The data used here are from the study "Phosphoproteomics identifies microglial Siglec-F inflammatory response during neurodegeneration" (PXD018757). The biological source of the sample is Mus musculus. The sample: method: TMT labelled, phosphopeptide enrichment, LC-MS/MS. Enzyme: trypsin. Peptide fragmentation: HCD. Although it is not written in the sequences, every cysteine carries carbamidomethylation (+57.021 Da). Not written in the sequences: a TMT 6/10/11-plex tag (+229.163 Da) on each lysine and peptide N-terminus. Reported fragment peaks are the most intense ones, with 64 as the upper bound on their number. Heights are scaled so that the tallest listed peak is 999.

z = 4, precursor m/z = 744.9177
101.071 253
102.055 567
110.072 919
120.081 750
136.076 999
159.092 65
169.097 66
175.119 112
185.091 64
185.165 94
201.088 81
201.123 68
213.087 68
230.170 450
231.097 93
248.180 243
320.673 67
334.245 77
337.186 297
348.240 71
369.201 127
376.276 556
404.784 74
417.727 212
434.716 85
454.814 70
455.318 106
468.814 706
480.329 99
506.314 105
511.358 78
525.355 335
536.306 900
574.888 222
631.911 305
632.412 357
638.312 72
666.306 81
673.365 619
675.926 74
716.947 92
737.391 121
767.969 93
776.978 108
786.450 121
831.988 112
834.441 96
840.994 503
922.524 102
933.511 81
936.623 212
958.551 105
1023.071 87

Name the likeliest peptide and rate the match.
- RPLVLQLVNSTTEYAEFLHCK [very strong, 99%]

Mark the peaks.
101.071,imm Q
102.055,imm E
110.072,imm H
120.081,imm F
136.076,imm Y
201.088,internal AE
213.087,internal TE-18
230.170,tag ion
231.097,internal TE
337.186,y3^2+
348.240,b4^2+
376.276,y1
404.784,b5^2+
468.814,b6^2+
525.355,b7^2+
536.306,y2
574.888,b8^2+
631.911,b9^2+
632.412,b9^2+ iso1
673.365,y3
716.947,b11-18^2+
786.450,y4
831.988,b13-18^2+
840.994,b13^2+
922.524,b14^2+
933.511,y5
936.623,b6

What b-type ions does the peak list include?
b4, b5, b6, b7, b8, b9, b13 and b14.

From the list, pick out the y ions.
y1, y2, y3, y4 and y5.